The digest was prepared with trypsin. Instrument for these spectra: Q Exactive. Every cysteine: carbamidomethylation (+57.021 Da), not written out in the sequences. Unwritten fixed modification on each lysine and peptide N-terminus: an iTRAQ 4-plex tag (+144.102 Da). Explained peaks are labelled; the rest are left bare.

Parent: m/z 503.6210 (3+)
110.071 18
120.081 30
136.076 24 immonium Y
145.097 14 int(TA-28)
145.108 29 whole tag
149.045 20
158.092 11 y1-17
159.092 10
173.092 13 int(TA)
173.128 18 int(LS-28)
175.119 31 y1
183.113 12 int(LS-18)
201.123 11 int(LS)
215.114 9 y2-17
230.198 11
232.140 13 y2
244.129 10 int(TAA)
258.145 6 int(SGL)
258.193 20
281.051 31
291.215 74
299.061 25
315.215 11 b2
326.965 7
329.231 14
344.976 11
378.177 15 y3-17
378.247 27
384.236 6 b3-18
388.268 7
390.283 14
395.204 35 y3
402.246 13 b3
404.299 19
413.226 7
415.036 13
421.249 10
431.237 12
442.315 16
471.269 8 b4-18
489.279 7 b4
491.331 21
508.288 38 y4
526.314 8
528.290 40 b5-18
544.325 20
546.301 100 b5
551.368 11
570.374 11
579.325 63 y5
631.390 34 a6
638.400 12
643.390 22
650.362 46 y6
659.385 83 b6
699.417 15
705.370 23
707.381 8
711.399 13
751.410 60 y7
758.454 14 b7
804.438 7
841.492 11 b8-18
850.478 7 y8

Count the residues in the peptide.
Its length is 14 residues.

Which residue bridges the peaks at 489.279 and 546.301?
gap=57.022; residue=glycine (G); residue mass=57.021

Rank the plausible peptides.
GLSSGLVTAALYGR
Confidence: 0.99

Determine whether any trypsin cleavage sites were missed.
It has none.

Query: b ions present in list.
b2, b3, b4, b5, b6 and b7.

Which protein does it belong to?
Biotinidase (Btd, Q8CIF4), residues 502 to 515.